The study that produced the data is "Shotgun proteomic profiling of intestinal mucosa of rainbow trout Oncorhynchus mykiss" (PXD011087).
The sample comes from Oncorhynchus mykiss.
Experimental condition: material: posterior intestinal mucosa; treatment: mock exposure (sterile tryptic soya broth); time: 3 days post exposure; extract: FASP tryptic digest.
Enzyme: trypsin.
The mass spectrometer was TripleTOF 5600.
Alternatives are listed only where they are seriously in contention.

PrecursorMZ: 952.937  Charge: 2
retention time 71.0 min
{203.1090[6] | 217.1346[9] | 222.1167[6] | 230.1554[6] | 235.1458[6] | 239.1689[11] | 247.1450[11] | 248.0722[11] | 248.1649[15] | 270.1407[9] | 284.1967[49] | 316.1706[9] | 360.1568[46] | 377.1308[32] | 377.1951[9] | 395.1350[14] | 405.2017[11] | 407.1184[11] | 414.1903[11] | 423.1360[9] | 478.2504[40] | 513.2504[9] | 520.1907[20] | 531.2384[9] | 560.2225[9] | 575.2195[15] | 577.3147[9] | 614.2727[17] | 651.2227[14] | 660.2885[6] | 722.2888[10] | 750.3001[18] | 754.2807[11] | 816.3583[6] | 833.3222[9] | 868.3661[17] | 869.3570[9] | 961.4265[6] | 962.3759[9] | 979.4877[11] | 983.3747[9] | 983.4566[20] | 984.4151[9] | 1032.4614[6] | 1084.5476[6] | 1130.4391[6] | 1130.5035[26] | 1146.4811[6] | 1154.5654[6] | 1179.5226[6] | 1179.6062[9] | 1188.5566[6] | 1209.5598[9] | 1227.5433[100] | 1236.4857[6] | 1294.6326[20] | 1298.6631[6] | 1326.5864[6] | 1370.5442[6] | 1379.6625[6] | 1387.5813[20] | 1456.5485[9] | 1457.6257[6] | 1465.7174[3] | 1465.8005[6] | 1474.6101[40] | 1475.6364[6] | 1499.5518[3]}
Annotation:
1227.5433 y10
284.1967 b3
360.1568 internal-PFD
1474.6101 y12
478.2504 y4
1130.5035 y9
1387.5813 y11
520.1907 internal-C(cam)PFD
750.3001 internal-PFDC(cam)MV
614.2727 y10^2+
248.1649 y2
423.1360 internal-FDC(cam)
577.3147 y5
1370.5442 y11-17
Match: IAVFSC(cam)PFDC(cam)MVTETK (prob. 0.99)
Modifications: carbamidomethylation on C6 and carbamidomethylation on C10; Chemical formula: C83H129N19O26S3; Monoisotopic mass: 1903.8518 Da; Explained intensity: 46%; Bond coverage: 8 of 15; Observed mass: 1903.859 Da; Order not shown by the fragments: I1-V3, F8-M11, T13-E14, T15-K16